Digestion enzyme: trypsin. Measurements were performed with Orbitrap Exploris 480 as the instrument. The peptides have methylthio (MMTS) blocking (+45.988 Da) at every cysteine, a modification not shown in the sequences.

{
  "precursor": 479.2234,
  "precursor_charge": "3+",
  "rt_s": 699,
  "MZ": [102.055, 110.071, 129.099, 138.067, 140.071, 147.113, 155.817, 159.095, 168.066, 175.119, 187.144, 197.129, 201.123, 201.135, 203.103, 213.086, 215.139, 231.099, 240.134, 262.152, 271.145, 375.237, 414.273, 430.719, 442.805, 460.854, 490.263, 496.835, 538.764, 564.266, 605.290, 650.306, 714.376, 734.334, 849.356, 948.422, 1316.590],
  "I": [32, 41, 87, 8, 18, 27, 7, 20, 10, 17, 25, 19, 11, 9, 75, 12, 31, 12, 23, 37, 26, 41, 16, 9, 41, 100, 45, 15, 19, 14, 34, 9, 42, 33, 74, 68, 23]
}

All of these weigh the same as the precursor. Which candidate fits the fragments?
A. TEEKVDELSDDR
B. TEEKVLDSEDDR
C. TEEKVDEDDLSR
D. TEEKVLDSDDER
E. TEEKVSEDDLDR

C, namely TEEKVDEDDLSR. Matched fragment ions of the b and y series: 7 for A, 5 for B, 10 for C, 5 for D and 5 for E.

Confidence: confident
Labelled peaks:
mz,ion
175.12,y_1
262.15,y_2
375.24,y_3
490.26,y_4
605.29,y_5
734.33,y_6
849.36,y_7
948.42,y_8
538.76,y_9²⁺
231.10,b_2
1316.59,y_11-H2O
213.09,b_2-H2O
203.10,a_2
201.12,int(LS)
102.06,immonium E